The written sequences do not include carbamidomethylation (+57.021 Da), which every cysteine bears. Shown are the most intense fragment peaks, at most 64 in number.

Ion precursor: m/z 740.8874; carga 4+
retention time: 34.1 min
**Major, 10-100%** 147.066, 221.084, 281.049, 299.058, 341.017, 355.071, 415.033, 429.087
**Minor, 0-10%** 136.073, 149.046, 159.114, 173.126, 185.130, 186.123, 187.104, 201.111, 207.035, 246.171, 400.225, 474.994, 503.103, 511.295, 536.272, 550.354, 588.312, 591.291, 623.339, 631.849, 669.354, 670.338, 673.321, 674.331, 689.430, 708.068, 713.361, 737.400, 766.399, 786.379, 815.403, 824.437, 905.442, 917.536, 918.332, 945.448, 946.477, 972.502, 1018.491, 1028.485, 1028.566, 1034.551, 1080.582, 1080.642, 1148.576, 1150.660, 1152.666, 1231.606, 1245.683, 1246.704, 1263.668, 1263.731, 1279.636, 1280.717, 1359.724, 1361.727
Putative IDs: {"SVLAEFEELNVEQINPYAPNLKTDVK": 0.60}
Neutral mass: 2959.520 Da
Assigned peaks: imm(Y) at 136.073; a2 at 159.114; b2 at 187.104; y11 2+ at 623.339; b8 at 905.442; b9 at 1018.491; y18 2+ at 1028.566; y20-H2O 2+ at 1148.576; b11 at 1231.606; y11 at 1245.683; y12 at 1359.724

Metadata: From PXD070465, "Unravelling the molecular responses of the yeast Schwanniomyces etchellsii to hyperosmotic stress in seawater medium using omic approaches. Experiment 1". Schwanniomyces etchellsii was grown in freshwater-based (YPD) or seawater-based (SW-YPD) medium and sampled at different growth stages. Proteomes were compared to find molecular features behind its halotolerance. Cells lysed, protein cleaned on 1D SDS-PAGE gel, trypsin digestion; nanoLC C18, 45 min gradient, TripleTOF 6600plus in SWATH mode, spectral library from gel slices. Sample details: organism: Schwanniomyces etchellsii; strain: CECT 11406; material: yeast cells. The peptides come from proteins digested with trypsin. Mass spectrometer: TripleTOF 6600+.